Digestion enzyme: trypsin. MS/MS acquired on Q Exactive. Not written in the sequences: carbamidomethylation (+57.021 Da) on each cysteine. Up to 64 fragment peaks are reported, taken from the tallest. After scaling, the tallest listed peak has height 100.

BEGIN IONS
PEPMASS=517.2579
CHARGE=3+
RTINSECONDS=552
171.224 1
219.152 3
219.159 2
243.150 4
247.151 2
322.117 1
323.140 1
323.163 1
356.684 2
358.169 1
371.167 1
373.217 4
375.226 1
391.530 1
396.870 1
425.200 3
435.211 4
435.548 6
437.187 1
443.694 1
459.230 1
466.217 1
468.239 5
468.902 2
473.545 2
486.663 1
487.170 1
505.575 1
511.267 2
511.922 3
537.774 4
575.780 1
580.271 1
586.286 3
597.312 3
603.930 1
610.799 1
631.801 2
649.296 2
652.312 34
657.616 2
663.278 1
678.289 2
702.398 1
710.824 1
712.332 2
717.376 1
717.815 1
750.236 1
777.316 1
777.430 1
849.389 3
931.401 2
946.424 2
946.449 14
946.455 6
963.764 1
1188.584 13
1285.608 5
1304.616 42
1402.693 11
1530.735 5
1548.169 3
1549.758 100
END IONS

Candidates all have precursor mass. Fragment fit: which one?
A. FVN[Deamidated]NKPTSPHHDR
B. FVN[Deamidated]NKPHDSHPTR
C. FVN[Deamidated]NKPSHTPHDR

The answer is B, FVN[Deamidated]NKPHDSHPTR. Matched b and y ions by option: 7 for A, 10 for B and 7 for C.

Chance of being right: 85%
Runners-up: FVNN[Deamidated]KPHDSHPTR [15%]
Fragment annotation for the first candidate: a2 219.152, internal N[Deamidated]NK 358.169, y3 373.217, y7^2 425.200, y11^3 435.211, y11^3 isotope 435.548, y9^2 537.774, b10-H2O^2 580.271, y10-NH3^2 586.286, y5 597.312, y11^2 652.312, y6 712.332, y7 849.389, y8 946.449, y10 1188.584, y11-H2O 1285.608, y12 1402.693